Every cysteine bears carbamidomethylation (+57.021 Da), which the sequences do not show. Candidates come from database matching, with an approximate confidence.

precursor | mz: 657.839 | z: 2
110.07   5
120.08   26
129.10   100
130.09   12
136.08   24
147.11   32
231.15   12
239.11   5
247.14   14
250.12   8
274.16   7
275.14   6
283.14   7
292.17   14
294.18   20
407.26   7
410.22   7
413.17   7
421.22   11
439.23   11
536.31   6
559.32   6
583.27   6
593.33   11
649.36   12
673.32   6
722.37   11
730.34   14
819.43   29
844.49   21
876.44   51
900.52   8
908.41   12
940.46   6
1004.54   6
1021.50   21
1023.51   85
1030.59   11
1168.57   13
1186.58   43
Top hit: KYFGPEGELFK
Confidence: confident, 99%
Next best: none
Mods: none; Calculated monoisotopic mass: 1313.6656 Da; Matched intensity: 80%; Backbone bonds with an ion: 10 of 10
Peak identities: imm(F) = 120.08; y1-H2O = 129.10; y1-NH3 = 130.09; imm(Y) = 136.08; y1 = 147.11; b2-H2O = 274.16; b2-NH3 = 275.14; b2 = 292.17; y2 = 294.18; y3 = 407.26; y7^2+ = 410.22; PEGE internal = 413.17; b3-H2O = 421.22; b3 = 439.23; y4 = 536.31; y5 = 593.33; PEGELF internal = 673.32; y6 = 722.37; y7 = 819.43; y8 = 876.44; b8 = 908.41; b9 = 1021.50; y9 = 1023.51; b10 = 1168.57; y10 = 1186.58

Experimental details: In terms of species, the sample is from Prevotella intermedia ATCC 25611 = DSM 20706. Sample details: strain: ATCC 25611. Protein cleavage by trypsin. The mass spectrometer used for acquisition was Orbitrap Fusion Lumos.